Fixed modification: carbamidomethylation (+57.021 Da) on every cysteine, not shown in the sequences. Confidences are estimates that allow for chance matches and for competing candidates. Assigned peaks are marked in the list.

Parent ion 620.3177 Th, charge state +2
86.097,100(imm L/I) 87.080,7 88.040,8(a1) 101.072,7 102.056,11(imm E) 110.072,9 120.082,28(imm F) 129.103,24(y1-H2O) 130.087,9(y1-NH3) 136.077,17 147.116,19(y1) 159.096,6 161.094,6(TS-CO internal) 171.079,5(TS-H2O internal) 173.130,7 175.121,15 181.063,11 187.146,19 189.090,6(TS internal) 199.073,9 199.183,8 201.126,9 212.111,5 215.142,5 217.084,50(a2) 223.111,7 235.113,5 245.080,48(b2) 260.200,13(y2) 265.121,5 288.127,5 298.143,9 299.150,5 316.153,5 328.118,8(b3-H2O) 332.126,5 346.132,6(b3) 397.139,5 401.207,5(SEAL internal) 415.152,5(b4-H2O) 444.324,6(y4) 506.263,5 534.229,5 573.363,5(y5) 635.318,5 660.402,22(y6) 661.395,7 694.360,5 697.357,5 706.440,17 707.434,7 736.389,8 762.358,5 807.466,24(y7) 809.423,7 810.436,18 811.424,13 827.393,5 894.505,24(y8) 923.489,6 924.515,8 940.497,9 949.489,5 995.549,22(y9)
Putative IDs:
* DETSFSEALLK: 0.99
Modified residues: none
Share of listed intensity explained: 58%
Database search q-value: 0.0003
Observed mass: 1238.621 Da

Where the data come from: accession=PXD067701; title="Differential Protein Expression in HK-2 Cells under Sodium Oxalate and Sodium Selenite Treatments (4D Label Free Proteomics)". The sample material stems from Homo sapiens. Recorded for this sample: strain: HK-2; material: cells. The peptides come from proteins digested with trypsin. Fragmentation by HCD; spectra measured on Q Exactive.